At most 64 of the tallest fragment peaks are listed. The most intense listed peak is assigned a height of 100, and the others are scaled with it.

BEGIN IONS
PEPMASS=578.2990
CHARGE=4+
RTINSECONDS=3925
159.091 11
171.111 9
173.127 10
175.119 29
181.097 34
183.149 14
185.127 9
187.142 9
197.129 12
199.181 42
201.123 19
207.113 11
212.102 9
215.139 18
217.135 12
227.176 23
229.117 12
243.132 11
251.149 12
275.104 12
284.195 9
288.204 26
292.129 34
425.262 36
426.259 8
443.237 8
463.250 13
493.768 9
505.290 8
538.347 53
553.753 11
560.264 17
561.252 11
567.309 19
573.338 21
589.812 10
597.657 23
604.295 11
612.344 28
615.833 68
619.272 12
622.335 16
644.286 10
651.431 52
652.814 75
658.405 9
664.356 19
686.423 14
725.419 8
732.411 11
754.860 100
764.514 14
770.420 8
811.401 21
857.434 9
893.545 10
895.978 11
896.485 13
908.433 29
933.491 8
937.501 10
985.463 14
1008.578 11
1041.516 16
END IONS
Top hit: YQLDPNQKEWDEIILHIR, 90%
Modified residues: none; Elemental formula: C105H160N28O31; Theoretical neutral mass: 2309.1804 Da; Share of listed intensity explained: 26%; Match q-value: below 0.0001; Precursor neutral mass: 2309.167 Da; Order not fixed by the main ion series: Y1-Q2, L3-D4, P5-W10, D11-E12
Labelled peaks: 538.35 y4, 651.43 y5, 425.26 y3, 292.13 b2, 175.12 y1, 288.20 y2, 597.66 y14 3+, 764.51 y6, 896.49 y14 2+ isotope, 275.10 b2-NH3, 1008.58 y8, 895.98 y14 2+, 159.09 imm W

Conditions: Source species: Maribacter sp. MAR_2009_72. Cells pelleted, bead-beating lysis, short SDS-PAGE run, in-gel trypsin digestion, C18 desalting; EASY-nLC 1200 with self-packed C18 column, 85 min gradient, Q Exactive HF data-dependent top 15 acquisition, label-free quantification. Proteolysis: trypsin. Fragmentation: HCD; instrument: Q Exactive HF.